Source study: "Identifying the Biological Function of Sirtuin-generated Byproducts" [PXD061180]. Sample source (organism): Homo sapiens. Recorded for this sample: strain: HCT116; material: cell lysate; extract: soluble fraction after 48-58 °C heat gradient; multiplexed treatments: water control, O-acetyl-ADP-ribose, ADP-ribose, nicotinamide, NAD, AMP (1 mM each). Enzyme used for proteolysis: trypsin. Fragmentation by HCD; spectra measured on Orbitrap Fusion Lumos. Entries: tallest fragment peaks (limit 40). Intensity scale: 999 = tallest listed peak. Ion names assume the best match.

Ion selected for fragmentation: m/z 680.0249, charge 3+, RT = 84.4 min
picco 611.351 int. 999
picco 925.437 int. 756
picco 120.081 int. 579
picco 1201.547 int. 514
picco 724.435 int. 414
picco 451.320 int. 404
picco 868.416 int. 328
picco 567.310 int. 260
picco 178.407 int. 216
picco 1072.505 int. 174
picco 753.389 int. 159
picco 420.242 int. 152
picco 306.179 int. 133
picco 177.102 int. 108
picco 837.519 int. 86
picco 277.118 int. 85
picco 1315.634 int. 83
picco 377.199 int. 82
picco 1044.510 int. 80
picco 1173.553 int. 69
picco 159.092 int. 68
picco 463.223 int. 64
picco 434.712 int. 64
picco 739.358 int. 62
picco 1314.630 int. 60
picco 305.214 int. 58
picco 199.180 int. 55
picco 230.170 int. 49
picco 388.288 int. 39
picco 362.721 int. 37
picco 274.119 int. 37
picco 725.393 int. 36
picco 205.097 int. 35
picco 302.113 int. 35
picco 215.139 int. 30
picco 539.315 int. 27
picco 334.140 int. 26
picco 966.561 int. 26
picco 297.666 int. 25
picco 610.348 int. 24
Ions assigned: y2 at 611.351 | b5 at 925.437 | F immonium at 120.081 | b7 at 1201.547 | y3 at 724.435 | y1 at 451.320 | b4 at 868.416 | b2 at 567.310 | b6 at 1072.505 | b3 at 753.389 | b1 at 420.242 | y2++ at 306.179 | int GF-CO at 177.102 | y4 at 837.519 | int FE at 277.118 | b8 13C at 1315.634 | a6 at 1044.510 | a7 at 1173.553 | W immonium at 159.092 | b8 at 1314.630 | intact tag at 305.214 | y3++ at 362.721 | int WD-CO at 274.119 | a3 at 725.393 | int GF at 205.097 | int WD at 302.113 | a2 at 539.315 | int GFE at 334.140 | y5 at 966.561 | y2-NH3++ at 297.666
Assignment: [+304.2071]-DFWDGFEIIC[+57.0215]K[+304.2071]
Certainty: 99%
Modifications: a TMTpro tag on the N-terminus, carbamidomethylation on C10 and a TMTpro tag on K11 | Calculated mass: 2037.0527 Da | Error: +0.1 ppm | Intensity explained: 90% | Bonds covered: 10 of 10 | Precursor neutral mass: 2037.053 Da | Residues whose order the peaks leave open: none